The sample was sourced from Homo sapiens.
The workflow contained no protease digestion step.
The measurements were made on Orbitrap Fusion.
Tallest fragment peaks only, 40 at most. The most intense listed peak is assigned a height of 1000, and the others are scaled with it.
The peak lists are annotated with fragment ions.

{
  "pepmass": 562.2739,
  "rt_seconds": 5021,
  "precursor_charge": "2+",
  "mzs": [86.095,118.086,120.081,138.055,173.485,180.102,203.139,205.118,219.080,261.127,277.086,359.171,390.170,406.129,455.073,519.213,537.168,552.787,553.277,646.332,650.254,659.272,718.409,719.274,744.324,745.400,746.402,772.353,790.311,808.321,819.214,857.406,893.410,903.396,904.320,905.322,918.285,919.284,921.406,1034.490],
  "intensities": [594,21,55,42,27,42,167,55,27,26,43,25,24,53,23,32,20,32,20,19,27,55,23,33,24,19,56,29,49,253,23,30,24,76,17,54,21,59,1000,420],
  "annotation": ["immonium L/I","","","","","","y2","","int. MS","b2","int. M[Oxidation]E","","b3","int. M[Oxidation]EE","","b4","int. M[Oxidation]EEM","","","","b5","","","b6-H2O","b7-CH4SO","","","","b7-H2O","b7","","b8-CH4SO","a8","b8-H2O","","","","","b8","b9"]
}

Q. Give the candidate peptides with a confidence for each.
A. LM[Oxidation]EEMSALLA (secure)

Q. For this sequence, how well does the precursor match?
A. Compared with the calculated m/z (562.2723), the error amounts to +2.8 ppm.